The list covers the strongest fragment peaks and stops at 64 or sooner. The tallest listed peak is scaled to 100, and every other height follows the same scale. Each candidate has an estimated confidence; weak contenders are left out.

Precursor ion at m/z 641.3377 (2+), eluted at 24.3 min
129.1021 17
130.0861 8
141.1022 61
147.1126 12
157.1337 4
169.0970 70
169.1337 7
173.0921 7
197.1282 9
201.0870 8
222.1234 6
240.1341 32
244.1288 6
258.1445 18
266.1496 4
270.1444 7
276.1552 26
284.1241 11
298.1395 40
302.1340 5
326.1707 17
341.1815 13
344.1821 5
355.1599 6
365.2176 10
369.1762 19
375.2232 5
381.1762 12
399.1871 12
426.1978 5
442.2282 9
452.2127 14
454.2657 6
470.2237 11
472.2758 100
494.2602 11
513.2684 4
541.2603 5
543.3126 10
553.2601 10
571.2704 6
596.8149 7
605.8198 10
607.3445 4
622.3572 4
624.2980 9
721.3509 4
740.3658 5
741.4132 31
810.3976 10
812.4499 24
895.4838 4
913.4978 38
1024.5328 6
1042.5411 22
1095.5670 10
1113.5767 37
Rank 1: APAETATPAPVEK [confident]
Calculated monoisotopic mass: 1280.6612 Da
Error: -0.3 ppm
Cleavages seen: 11 of 12
Protein match: Histone H1.5 (H1-5, P16401)
Residues: 5-17
Organism: Homo sapiens
Interpreted peaks:
  147.1126 y_1
  276.1552 y_2
  375.2232 y_3
  472.2758 y_4
  543.3126 y_5
  741.4132 y_7
  812.4499 y_8
  913.4978 y_9
  1042.5411 y_10
  1113.5767 y_11
  605.8198 y_12(2+)
  169.0970 b_2
  240.1341 b_3
  369.1762 b_4
  470.2237 b_5
  541.2603 b_6
  810.3976 b_9
  129.1021 y_1-H2O
  130.0861 y_1-NH3
  258.1445 y_2-H2O
  454.2657 y_4-H2O
  622.3572 y_6-H2O
  895.4838 y_9-H2O
  1024.5328 y_10-H2O
  1095.5670 y_11-H2O
  596.8149 y_12-H2O(2+)
  222.1234 b_3-H2O
  452.2127 b_5-H2O
  624.2980 b_7-H2O
  721.3509 b_8-H2O
  141.1022 a_2
  341.1815 a_4
  442.2282 a_5
  513.2684 a_6
  169.1337 PV-CO internal
  173.0921 TA internal
  197.1282 PV internal
  201.0870 AE internal
  266.1496 PAP internal
  270.1444 ATP internal
  284.1241 AET-H2O internal
  298.1395 PAE internal
  302.1340 AET internal
  326.1707 PVE internal
  365.2176 PAPV internal
  399.1871 PAET internal
  494.2602 PAPVE internal
  571.2704 PAETAT internal

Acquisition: The biological source of the sample is Homo sapiens. Sample details: clinical group: histologically normal; time: adult; material: B cells; extract: basic reversed-phase peptide fractionation; method: basic reversed-phase fractionation, LTQ Orbitrap Elite; fraction: 11. Fragmentation: HCD.